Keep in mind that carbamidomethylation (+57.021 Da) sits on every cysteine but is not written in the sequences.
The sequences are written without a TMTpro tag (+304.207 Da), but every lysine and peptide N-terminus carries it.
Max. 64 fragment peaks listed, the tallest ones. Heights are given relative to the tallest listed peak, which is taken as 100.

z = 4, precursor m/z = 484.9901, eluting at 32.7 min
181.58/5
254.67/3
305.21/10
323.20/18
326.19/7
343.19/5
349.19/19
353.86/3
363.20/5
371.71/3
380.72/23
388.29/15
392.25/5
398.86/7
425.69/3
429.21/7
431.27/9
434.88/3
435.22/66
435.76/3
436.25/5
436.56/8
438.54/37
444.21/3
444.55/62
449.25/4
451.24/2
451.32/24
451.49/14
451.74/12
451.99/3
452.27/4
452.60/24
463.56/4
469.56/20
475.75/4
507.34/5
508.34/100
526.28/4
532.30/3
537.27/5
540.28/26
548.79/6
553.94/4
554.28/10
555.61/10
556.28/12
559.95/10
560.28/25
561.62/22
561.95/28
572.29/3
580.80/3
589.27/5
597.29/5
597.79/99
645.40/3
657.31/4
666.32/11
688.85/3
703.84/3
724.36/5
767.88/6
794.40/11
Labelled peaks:
ion	m/z
y2	508.34
b8-H3PO4^2+	597.79
b7-H3PO4^2+	540.28
y1	451.32
y4^2+	380.72
y6^3+	349.19
y3^2+	323.20
b9-H3PO4^2+	666.32
b5-H3PO4	794.40
cleaved tag	305.21
y8^3+	436.56
b1	392.25
b7^2+	589.27
y10-H3PO4^2+	724.36
b6-H3PO4^2+	475.75
y7-NH3^2+	572.29
b3-H3PO4	532.30
y3	645.40
y4-H2O^2+	371.71
y7^2+	580.80
y2^2+	254.67
y9-H3PO4^2+	688.85
Possible sequences:
1. SAS[Phospho]FDREDHGK, probability 98%
Mods: phosphorylation on S3; Elemental formula: C67[13C]14H128N19[15N]4O29P; Bond coverage: 8 of 10; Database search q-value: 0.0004; Organism: Mus musculus; Neutral mass: 1935.931 Da; Residues whose order the peaks leave open: A2-S3, R6-E7

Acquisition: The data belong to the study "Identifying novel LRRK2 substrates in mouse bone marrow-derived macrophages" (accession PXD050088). The specimen is from Mus musculus. Sample conditions: material: bone marrow-derived macrophages. The proteins underwent trypsin digestion. Spectra were acquired by CID fragmentation; the instrument was Orbitrap Eclipse.